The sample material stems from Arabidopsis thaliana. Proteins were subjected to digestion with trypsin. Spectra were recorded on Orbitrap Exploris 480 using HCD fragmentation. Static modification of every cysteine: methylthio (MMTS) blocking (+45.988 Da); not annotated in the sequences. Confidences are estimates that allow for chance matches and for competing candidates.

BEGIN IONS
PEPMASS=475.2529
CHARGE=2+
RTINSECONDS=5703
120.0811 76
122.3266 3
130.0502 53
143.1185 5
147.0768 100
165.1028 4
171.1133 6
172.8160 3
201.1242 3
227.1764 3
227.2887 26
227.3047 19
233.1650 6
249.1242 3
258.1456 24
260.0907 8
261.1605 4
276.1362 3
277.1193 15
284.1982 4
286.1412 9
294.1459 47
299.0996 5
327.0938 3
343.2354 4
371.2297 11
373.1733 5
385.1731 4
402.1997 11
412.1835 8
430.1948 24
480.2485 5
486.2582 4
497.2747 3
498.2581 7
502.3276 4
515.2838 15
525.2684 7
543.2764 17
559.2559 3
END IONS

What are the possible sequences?
1) LGDSGLIFQ	99%

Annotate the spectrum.
120.0811: immonium F
130.0502: y1-NH3
143.1185: a2
147.0768: y1
171.1133: b2
227.1764: internal LI
233.1650: internal IF-CO
258.1456: a3
260.0907: internal GDS
261.1605: internal IF
276.1362: y2-H2O
277.1193: y2-NH3
284.1982: internal GLI
286.1412: b3
294.1459: y2
371.2297: internal SGLI
373.1733: b4
402.1997: a5
412.1835: b5-H2O
430.1948: b5
515.2838: a6
525.2684: b6-H2O
543.2764: b6

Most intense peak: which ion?
The signal at m/z 147.0768 corresponds to y1, namely the last residue (Q), charge 1+.

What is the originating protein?
Cytosolic sulfotransferase 11 (SOT11, Q8RV79), residues 343 to 351; the same sequence is also encoded elsewhere (other genes: 2).

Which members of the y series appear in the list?
y1 and y2.

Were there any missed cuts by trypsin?
No missed cleavages.